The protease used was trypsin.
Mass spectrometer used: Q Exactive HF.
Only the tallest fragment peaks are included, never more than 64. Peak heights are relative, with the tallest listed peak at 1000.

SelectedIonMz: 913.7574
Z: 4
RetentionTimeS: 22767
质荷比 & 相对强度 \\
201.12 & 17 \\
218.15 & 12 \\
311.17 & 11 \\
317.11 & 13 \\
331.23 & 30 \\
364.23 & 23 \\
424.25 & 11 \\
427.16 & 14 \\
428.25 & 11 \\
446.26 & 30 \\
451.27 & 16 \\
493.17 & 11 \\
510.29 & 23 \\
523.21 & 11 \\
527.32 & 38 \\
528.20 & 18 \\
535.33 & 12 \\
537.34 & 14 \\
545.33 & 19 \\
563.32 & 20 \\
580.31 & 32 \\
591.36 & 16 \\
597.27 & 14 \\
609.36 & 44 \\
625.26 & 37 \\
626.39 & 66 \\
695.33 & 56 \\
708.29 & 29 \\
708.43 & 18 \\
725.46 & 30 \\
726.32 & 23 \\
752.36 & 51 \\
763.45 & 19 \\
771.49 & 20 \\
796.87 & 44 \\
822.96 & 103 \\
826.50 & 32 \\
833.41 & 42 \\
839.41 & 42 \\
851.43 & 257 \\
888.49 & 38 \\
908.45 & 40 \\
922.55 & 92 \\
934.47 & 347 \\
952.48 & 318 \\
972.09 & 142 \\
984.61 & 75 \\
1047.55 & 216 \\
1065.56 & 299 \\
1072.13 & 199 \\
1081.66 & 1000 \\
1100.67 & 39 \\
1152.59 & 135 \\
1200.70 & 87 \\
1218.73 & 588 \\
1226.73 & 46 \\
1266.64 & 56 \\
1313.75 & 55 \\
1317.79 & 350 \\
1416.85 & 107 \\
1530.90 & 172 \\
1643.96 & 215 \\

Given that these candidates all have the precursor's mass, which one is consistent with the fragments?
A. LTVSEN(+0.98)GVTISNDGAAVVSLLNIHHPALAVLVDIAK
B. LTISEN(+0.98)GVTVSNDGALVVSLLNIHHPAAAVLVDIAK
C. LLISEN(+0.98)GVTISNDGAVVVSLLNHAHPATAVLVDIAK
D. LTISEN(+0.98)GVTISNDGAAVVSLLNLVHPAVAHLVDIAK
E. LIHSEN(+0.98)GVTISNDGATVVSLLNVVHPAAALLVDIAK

Option: E; peptide: LIHSEN(+0.98)GVTISNDGATVVSLLNVVHPAAALLVDIAK.

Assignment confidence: 0.99
Labelled peaks: y2-NH3 201.12 | y2 218.15 | PAAA internal 311.17 | SND internal 317.11 | y3 331.23 | b3 364.23 | PAAAL internal 424.25 | y4-H2O 428.25 | y4 446.26 | b4 451.27 | y5-H2O 527.32 | y5 545.33 | b5 580.31 | b6 695.33 | b7 752.36 | y7 771.49 | b16-H2O++ 796.87 | b8-H2O 833.41 | b8 851.43 | y18++ 922.55 | b9-H2O 934.47 | b9 952.48 | y19++ 972.09 | y10 984.61 | b10-H2O 1047.55 | b10 1065.56 | y21++ 1072.13 | y11 1081.66 | b11 1152.59 | y12-H2O 1200.70 | y12 1218.73 | b12 1266.64 | y13 1317.79 | y14 1416.85 | y15 1530.90 | y16 1643.96